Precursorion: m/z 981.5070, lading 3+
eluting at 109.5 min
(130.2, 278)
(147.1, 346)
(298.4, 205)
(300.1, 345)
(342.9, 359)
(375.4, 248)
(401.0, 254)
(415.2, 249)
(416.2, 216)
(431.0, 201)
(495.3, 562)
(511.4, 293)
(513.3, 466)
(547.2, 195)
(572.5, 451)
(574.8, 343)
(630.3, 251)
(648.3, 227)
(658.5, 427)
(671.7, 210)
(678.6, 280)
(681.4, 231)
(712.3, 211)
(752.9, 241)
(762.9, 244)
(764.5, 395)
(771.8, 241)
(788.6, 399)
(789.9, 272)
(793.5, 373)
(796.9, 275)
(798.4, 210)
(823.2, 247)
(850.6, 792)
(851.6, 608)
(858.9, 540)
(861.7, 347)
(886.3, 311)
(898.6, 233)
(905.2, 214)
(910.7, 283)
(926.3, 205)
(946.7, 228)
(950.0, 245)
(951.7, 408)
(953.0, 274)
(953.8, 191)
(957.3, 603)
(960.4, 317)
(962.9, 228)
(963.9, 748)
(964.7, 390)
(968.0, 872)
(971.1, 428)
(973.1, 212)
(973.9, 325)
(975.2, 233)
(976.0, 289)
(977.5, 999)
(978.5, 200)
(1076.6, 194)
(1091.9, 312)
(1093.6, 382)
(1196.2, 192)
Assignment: AGTIAVYDLGGGTFDVSILEIGDGVFEVK
P(correct): 90%
Bonds covered: 10 of 28; Species: Methylorubrum extorquens; Neutral mass: 2941.499 Da; Residues the ladder does not order: A1-V6, Y7-D8, L9-G11, G12-D15, V16-L19, E20-I21, G24-F26, E27-V28
Matched peaks: 130.2 = y1-NH3; 147.1 = y1; 375.4 = y3; 495.3 = b6-H2O; 513.3 = b6; 547.2 = y10++; 678.6 = y6; 752.9 = y14++; 793.5 = y7; 850.6 = y8; 962.9 = y18++; 1076.6 = y21++

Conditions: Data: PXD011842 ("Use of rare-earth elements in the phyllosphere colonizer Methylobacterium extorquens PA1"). Organism of origin: Methylorubrum extorquens PA1. The sample: strain: PA1; material: bacterial cells. Cleavage enzyme: trypsin. The peptide ions were fragmented by HCD; the mass spectrometer was Orbitrap Fusion. Expect fragment mass errors of up to 0.5 m/z.